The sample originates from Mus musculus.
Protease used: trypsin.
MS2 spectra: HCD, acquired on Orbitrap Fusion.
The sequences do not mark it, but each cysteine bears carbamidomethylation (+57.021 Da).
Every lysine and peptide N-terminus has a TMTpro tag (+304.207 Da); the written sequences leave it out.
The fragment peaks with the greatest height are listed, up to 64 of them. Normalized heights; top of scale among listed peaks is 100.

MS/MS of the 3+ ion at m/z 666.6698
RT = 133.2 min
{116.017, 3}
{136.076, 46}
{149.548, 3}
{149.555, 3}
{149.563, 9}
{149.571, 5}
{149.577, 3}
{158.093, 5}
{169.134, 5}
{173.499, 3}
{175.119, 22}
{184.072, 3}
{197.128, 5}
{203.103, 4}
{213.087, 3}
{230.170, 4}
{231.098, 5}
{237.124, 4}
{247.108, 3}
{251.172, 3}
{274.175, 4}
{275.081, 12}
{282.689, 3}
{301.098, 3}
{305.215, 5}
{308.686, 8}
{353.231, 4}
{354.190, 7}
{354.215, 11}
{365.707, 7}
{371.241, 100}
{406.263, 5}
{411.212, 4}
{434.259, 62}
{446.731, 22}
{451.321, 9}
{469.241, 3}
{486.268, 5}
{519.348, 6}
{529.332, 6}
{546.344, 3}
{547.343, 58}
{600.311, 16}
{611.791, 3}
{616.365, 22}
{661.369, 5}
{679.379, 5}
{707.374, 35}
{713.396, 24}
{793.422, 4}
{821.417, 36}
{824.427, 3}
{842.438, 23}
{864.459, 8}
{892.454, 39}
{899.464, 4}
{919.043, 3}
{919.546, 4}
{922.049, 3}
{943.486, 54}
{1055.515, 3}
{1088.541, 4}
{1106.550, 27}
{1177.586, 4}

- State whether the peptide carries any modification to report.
  Negative.

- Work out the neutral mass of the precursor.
  Evaluating 3 × (m/z − 1.00728) gives 1996.988 Da.

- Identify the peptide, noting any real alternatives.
  EICNAYTELNDPVR
Certainty: very high, 99%

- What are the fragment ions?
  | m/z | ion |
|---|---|
| 136.076 | Imm-Y |
| 158.093 | y1-NH3 |
| 169.134 | internal PV-CO |
| 175.119 | y1 |
| 197.128 | internal PV |
| 203.103 | internal TE-CO |
| 213.087 | internal DP |
| 231.098 | internal TE |
| 275.081 | internal CN |
| 305.215 | cleaved tag |
| 353.231 | y3-H2O |
| 354.215 | y3-NH3 |
| 371.241 | y3 |
| 406.263 | a1 |
| 434.259 | b1 |
| 469.241 | y4-NH3 |
| 486.268 | y4 |
| 519.348 | a2 |
| 529.332 | b2-H2O |
| 547.343 | b2 |
| 600.311 | y5 |
| 679.379 | a3 |
| 707.374 | b3 |
| 713.396 | y6 |
| 793.422 | a4 |
| 821.417 | b4 |
| 824.427 | y7-H2O |
| 842.438 | y7 |
| 864.459 | a5 |
| 892.454 | b5 |
| 943.486 | y8 |
| 1055.515 | b6 |
| 1088.541 | y9-H2O |
| 1106.550 | y9 |
| 1177.586 | y10 |

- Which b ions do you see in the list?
  b1, b2, b3, b4, b5 and b6.

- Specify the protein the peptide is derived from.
  Lysine--tRNA ligase (Kars1, Q99MN1), residues 492 to 505.

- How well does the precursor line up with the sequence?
  Computed m/z 666.6689, giving +1.3 ppm error.